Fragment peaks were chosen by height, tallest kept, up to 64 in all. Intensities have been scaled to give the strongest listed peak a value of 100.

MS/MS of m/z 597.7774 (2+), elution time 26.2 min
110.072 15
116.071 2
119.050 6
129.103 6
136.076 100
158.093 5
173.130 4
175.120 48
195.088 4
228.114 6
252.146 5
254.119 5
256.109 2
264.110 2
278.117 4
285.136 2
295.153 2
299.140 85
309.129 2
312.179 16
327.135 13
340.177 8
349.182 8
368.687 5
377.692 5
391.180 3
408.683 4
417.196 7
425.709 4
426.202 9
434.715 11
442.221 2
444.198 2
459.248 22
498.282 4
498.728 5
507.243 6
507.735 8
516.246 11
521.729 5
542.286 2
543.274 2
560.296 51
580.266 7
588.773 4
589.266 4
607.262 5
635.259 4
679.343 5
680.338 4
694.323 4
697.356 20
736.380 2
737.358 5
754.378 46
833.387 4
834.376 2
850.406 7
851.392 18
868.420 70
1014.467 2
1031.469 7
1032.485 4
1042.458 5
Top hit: YYNGHTFHR (prob. 99%)
Modified residues: none; Theoretical neutral mass: 1193.5366 Da; Precursor mass error: +3.0 ppm; Observed mass: 1193.540 Da; Residues the ladder does not order: none
Ion assignments:
110.072 15 imm. H
116.071 2 n/a
119.050 6 n/a
129.103 6 n/a
136.076 100 imm. Y
158.093 5 y1-NH3+
173.130 4 n/a
175.120 48 y1+
195.088 4 int. GH
228.114 6 n/a
252.146 5 n/a
254.119 5 n/a
256.109 2 n/a
264.110 2 n/a
278.117 4 n/a
285.136 2 int. FH
295.153 2 y2-NH3+
299.140 85 a2+
309.129 2 n/a
312.179 16 y2+
327.135 13 b2+
340.177 8 y5-H2O++
349.182 8 y5++
368.687 5 y6-H2O++
377.692 5 y6++
391.180 3 n/a
408.683 4 n/a
417.196 7 n/a
425.709 4 y7-H2O++
426.202 9 y7-NH3++
434.715 11 y7++
442.221 2 y3-NH3+
444.198 2 n/a
459.248 22 y3+
498.282 4 n/a
498.728 5 n/a
507.243 6 y8-H2O++
507.735 8 y8-NH3++
516.246 11 y8++
521.729 5 n/a
542.286 2 y4-H2O+
543.274 2 y4-NH3+
560.296 51 y4+
580.266 7 n/a
588.773 4 precursor-H2O++
589.266 4 precursor-NH3++
607.262 5 a5+
635.259 4 b5+
679.343 5 y5-H2O+
680.338 4 n/a
694.323 4 n/a
697.356 20 y5+
736.380 2 n/a
737.358 5 n/a
754.378 46 y6+
833.387 4 n/a
834.376 2 n/a
850.406 7 y7-H2O+
851.392 18 y7-NH3+
868.420 70 y7+
1014.467 2 y8-NH3+
1031.469 7 n/a
1032.485 4 n/a
1042.458 5 n/a

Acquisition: The specimen is from Homo sapiens. Spectra were acquired by HCD fragmentation.